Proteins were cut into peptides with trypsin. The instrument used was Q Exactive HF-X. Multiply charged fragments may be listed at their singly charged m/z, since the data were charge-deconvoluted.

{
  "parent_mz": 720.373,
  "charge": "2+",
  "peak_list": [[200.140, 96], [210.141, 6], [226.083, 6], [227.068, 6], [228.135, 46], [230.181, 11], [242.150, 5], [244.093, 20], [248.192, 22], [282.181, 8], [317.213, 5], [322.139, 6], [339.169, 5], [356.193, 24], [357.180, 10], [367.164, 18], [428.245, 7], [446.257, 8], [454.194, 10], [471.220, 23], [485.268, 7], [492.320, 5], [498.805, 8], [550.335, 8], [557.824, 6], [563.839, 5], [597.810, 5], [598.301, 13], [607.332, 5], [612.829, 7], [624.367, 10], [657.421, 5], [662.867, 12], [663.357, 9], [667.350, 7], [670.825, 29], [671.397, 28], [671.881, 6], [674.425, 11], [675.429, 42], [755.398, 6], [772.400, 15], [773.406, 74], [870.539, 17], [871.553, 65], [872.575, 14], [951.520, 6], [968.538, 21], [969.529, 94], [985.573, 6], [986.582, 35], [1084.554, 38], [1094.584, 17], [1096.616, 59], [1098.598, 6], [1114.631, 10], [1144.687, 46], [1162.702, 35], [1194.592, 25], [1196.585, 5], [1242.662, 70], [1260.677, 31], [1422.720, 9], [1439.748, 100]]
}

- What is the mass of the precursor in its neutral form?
  1438.731 Da, i.e. (m/z − 1.00728) × 2.

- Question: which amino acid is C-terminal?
  Lysine, symbol K.

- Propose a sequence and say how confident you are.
  NLQDPVPK(+4)ES(ph)PK(+4), 99%

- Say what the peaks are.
  1439.748: parent
200.140: a2
969.529: y8
773.406: y6
871.553: y8-98
228.135: b2
675.429: y6-98
1084.554: y9
986.582: y9-98
1194.592: y10-18
356.193: b3
471.220: b4
248.192: y2
244.093: internal QD
1094.584: b10-98
598.301: y10-17^2+
230.181: y2-18
454.194: b4-17
357.180: internal LQD
1114.631: y10-98
663.357: y11^2+
446.257: y4-98
667.350: b6
485.268: y8^2+
951.520: y8-18
557.824: y10-98^2+
755.398: y6-18
242.150: internal LQ
339.169: b3-17
597.810: y10-18^2+
317.213: y3-98

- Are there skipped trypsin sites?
  Zero missed sites.